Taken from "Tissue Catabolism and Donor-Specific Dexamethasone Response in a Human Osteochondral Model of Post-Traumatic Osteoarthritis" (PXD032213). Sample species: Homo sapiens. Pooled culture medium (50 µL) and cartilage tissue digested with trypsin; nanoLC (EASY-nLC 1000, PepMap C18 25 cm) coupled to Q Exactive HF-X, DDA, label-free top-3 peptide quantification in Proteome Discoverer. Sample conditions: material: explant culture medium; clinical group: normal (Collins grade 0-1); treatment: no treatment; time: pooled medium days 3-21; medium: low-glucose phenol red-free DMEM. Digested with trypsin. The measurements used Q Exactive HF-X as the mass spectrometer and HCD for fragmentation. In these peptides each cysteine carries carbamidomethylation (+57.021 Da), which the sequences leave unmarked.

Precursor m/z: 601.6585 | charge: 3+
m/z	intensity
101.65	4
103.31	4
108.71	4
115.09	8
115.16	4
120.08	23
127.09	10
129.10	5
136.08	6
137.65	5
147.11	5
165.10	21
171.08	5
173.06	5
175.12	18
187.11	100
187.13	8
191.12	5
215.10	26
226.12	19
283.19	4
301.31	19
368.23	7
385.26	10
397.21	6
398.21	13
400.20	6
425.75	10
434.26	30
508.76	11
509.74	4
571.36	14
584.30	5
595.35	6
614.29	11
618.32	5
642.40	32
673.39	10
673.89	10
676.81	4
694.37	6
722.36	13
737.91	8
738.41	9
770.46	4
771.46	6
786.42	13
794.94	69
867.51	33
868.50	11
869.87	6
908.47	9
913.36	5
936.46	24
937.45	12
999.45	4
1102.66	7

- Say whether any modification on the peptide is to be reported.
  No modifications to list.

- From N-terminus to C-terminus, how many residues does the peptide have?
  Length: 16 residues.

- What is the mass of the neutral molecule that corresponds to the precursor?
  Subtract 1.00728 from the m/z and multiply the result by 3: 1801.954 Da.

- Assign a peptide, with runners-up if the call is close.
  #1 DVNERPPQPQASVPLR, almost certain, 99%

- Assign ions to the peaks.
  a2 (187.11) | y14(2+) (794.94) | y8 (867.51) | y6 (642.40) | y8(2+) (434.26) | b2 (215.10) | b8 (936.46) | int. PQ (226.12) | y1 (175.12) | y5 (571.36) | y14-NH3(2+) (786.42) | b5 (614.29) | y12(2+) iso1 (673.89) | y3 (385.26) | y8-NH3(2+) (425.75) | y12(2+) (673.39) | a8 (908.47) | y13(2+) iso1 (738.41) | y13(2+) (737.91) | y3-NH3 (368.23) | int. NER (400.20) | y11(2+) (595.35) | y7 (770.46)

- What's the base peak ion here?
  That peak, m/z 187.11, is a2: the first 2 residues (DV), charge 1+, minus CO.

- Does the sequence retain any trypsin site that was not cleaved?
  Zero.

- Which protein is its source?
  Chondroitin sulfate proteoglycan 4 (CSPG4, Q6UVK1), residues 1827 to 1842.

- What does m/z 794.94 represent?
  That peak, m/z 794.94, is y14(2+): the last 14 residues (NERPPQPQASVPLR), charge 2+.